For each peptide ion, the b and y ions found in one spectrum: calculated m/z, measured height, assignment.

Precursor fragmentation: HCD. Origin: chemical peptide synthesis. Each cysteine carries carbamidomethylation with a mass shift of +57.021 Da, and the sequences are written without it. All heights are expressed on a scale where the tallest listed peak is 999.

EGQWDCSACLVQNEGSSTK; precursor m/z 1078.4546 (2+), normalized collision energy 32
147.113	122	y1
187.071	22	b2
248.160	160	y2
315.130	637	b3
335.193	181	y3
422.225	162	y4
479.246	407	y5
501.209	109	b4
608.289	306	y6
616.236	168	b5
722.332	892	y7
770.840	53	y14^2
776.267	94	b6
850.390	999	y8
921.393	77	y16^2
934.336	166	b8
949.458	754	y9
985.423	17	y17^2
1062.543	597	y10
1094.367	92	b9
1207.451	45	b10
1222.573	674	y11
1293.610	233	y12
1306.519	64	b11
1380.642	515	y13
1540.673	239	y14
1655.700	280	y15
1677.663	78	b14
1841.779	65	y16

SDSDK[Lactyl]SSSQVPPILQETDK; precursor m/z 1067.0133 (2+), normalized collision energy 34
147.113	130	y1
363.187	79	y3
605.241	86	b5
620.289	132	y5
733.373	176	y6
943.509	65	y8
1040.562	999	y9

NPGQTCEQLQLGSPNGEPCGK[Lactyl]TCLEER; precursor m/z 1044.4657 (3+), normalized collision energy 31
175.119	999	y1
212.103	675	b2
269.124	180	b3
304.162	330	y2
397.183	27	b4
433.204	742	y3
498.231	497	b5
807.367	44	y6
1064.504	118	y8
1213.539	478	b22^2
1269.589	75	b11
1326.611	386	b12
1718.747	201	y14

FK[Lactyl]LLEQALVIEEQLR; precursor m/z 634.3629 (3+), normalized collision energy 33
175.119	399	y1
288.203	90	y2
348.192	142	b2
352.205	74	b5^2
416.234	109	b6^2
416.262	98	y3
451.753	83	b7^2
461.276	153	b3
545.304	328	y4
574.360	171	b4
674.347	655	y5
703.403	157	b5
787.431	999	y6
831.461	149	b6
886.499	695	y7
902.498	302	b7
999.583	188	y8
1015.582	82	b8
1070.620	68	y9